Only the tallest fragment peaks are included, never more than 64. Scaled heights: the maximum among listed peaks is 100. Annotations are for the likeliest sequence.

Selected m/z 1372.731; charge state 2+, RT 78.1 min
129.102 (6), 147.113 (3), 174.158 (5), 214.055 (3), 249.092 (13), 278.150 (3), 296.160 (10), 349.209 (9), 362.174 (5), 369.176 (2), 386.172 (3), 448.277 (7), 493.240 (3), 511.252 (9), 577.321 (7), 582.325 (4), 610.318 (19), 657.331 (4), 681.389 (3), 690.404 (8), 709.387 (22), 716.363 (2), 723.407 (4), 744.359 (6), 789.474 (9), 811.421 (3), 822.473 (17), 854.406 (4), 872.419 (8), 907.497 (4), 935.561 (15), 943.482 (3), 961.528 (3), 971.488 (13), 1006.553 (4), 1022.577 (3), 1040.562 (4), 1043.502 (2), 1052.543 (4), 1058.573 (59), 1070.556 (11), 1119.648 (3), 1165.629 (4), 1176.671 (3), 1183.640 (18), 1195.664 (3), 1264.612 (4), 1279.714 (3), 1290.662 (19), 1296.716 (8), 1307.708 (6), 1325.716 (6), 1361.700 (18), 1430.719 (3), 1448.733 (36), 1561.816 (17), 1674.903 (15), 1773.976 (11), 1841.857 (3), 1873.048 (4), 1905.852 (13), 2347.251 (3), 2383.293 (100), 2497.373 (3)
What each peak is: 147.11 y1 +K, 349.21 y3 +TT, 448.28 y4 +V, 577.32 y5 +E, 690.40 y6 +L, 789.47 y7 +V, 961.53 y9 +GD, 1058.57 y10 +P, 1290.66 y12 +TM, 1361.70 y13 +A, 1448.73 y14 +S, 1561.82 y15 +L, 1674.90 y16 +L, 1773.98 y17 +V, 1873.05 y18 +V, 2383.29 y23, 249.09 b2 +TM(+15.99), 362.17 b3 +L, 657.33 b6 +PPT, 744.36 b7 +S, 872.42 b8 +Q, 971.49 b9 +V, 1070.56 b10 +V, 1183.64 b11 +L, 1296.72 b12 +L, 129.10 y1-H2O, 1040.56 y10-H2O, 1430.72 y14-H2O, 716.36 y14-NH3 2+, 854.41 b8-H2O, 1006.55 b10-CH4SO, 1052.54 b10-H2O, 1119.65 b11-CH4SO, 1165.63 b11-H2O, 278.15 internal PPT-H2O, 296.16 internal PPT, 369.18 internal PGDV, 511.25 internal PPTSQ, 610.32 internal PPTSQV
Best candidate: TM(+15.99)LPPTSQVVLLSATMPGDVLEVTTK (0.99)
Modified residues: oxidation on M2; Molecular formula: C120H206N28O40S2; Intensity explained: 77%; Order not fixed by the main ion series: T1-M2, P4-T6, T15-M16, G18-D19

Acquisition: Digestion: trypsin.